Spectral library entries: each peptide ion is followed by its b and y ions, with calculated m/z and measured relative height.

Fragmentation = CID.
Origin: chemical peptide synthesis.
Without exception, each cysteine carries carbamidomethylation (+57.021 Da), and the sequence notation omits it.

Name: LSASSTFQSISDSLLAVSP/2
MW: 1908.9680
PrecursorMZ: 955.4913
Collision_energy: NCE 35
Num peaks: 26
302.1711 32 y3
359.1925 21 b4
373.2082 81 y4
446.2245 14 b5
547.2722 51 b6
599.3763 116 y6
686.4083 517 y7
694.3406 161 b7
801.4352 145 y8
822.3992 425 b8
888.4673 999 y9
909.4312 493 b9
1001.5513 31 y10
1022.5153 544 b10
1088.5834 101 y11
1109.5474 140 b11
1216.6420 111 y12
1224.5742 22 b12
1311.6063 10 b13
1363.7103 34 y13
1464.7581 41 y14
1537.7744 184 b15
1551.7900 12 y15
1608.8115 172 b16
1707.8800 639 b17
1709.8593 49 y17

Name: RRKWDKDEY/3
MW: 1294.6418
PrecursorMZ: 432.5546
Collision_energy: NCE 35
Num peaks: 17
157.1084 11 b2 2+
182.0812 221 y1
221.1559 134 b3 2+
311.1237 28 y2
313.2095 6 b2
371.7090 211 b5 2+
426.1507 999 y3
435.7565 8 b6 2+
441.3045 22 b3
492.2271 40 y7 2+
493.2700 505 b7 2+
557.7913 757 b8 2+
570.2776 11 y8 2+
669.2726 34 y5
742.4107 37 b5
855.3519 9 y6
870.5057 6 b6

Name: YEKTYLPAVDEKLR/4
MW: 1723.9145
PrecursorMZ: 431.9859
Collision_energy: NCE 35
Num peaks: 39
175.1190 10 y1
208.6526 1 y3 2+
211.1077 1 b3 2+
220.7940 1 y5 3+
253.8168 1 y6 3+
273.1739 75 y4 2+
277.4959 3 y7 3+
288.2030 9 y2
293.1132 14 b2
309.8468 216 y8 3+
330.6874 3 y5 2+
343.1632 8 b5 2+
347.5415 14 y9 3+
380.2216 13 y6 2+
399.7053 194 b6 2+
415.7402 35 y7 2+
421.2082 8 b3
448.2316 12 b7 2+
464.2665 999 y8 2+
478.2768 31 y12 3+
483.7502 3 b8 2+
520.8086 31 y9 2+
521.2910 31 y13 3+
522.2559 11 b4
533.2844 8 b9 2+
545.3406 7 y4
590.7979 23 b10 2+
602.3402 7 y10 2+
655.3192 1 b11 2+
660.3675 7 y5
685.3192 37 b5
719.3666 1 b12 2+
759.4359 7 y6
781.4329 1 y13 2+
798.4033 49 b6
830.4730 2 y7
895.4560 1 b7
966.4931 1 b8
1065.5615 1 b9

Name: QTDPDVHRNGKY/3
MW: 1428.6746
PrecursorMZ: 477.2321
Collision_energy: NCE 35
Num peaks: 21
182.0812 36 y1
184.1024 3 y3 2+
230.1135 19 b2
310.1761 40 y2
319.1745 38 y5 2+
345.1405 50 b3
367.1976 2 y3
387.7039 89 y6 2+
397.1774 4 b7 2+
437.2381 915 y7 2+
442.1932 16 b4
481.2405 5 y4
494.7516 49 y8 2+
532.2494 7 b9 2+
543.2780 999 y9 2+
557.2202 48 b5
600.7914 180 y10 2+
624.8076 14 b11 2+
637.3416 27 y5
651.3153 39 y11 2+
656.2886 25 b6

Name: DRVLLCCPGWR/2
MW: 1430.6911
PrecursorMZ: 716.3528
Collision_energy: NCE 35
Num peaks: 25
272.1353 16 b2
299.1896 2 b5 2+
338.1552 2 y5 2+
361.1983 3 y2
371.2037 7 b3
418.1705 5 y6 2+
418.2197 5 y3
459.2202 1 b7 2+
484.2878 17 b4
515.2725 55 y4
531.2546 1 y8 2+
536.2573 4 b9 2+
597.3719 28 b5
629.2970 9 b10 2+
658.8394 999 y10 2+
675.3032 37 y5
757.4025 22 b6
835.3338 88 y6
917.4332 63 b7
948.4178 76 y7
1014.4860 2 b8
1061.5020 55 y8
1071.5074 30 b9
1160.5703 65 y9
1257.5867 33 b10

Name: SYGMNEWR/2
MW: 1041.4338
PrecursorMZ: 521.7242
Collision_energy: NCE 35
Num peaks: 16
175.1190 26 y1
251.1026 191 b2
308.1241 72 b3
361.1983 110 y2
368.1658 2 y5 2+
396.6765 35 y6 2+
439.1646 46 b4
478.2082 58 y7 2+
490.2408 60 y3
553.2075 15 b5
604.2838 202 y4
682.2501 36 b6
735.3243 55 y5
792.3458 999 y6
868.3294 18 b7
955.4091 2 y7

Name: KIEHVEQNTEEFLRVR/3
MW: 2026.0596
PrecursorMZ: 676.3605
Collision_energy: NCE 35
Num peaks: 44
215.6479 4 y3 2+
242.1863 11 b2
272.1899 3 y4 2+
274.1874 14 y2
304.1818 5 b5 2+
345.7241 47 y5 2+
371.2289 37 b3
410.2454 70 y6 2+
430.2885 9 y3
432.7323 6 b7 2+
474.7667 12 y7 2+
508.2878 51 b4
525.2905 24 y8 2+
543.3726 17 y4
582.3120 31 y9 2+
604.7990 5 b10 2+
607.3562 71 b5
646.3413 186 y10 2+
669.3203 7 b11 2+
690.4410 26 y5
710.8626 501 y11 2+
736.3988 29 b6
742.8544 19 b12 2+
760.3968 278 y12 2+
799.3965 13 b13 2+
819.4835 38 y6
828.9263 894 y13 2+
864.4574 18 b7
877.4470 63 b14 2+
893.4476 999 y14 2+
926.9813 88 b15 2+
948.5261 13 y7
949.9896 570 y15 2+
978.5003 9 b8
1049.5739 6 y8
1079.5480 5 b9
1163.6167 3 y9
1208.5906 16 b10
1291.6753 4 y10
1337.6332 6 b11
1420.7179 1 y11
1484.7015 1 b12
1519.7864 1 y12
1597.7856 1 b13

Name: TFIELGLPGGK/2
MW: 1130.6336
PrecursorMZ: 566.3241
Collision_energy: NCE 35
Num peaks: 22
204.1343 7 y2
249.1234 399 b2
261.1557 24 y3
264.6606 1 y6 2+
321.2027 1 y7 2+
358.2085 690 y4
362.2074 171 b3
442.2660 246 y9 2+
471.2926 235 y5
491.2500 245 b4
515.8002 23 y10 2+
528.3140 999 y6
604.3341 476 b5
641.3981 375 y7
661.3555 164 b6
770.4407 589 y8
774.4396 508 b7
871.4924 21 b8
883.5247 919 y9
928.5139 15 b9
985.5353 10 b10
1030.5931 3 y10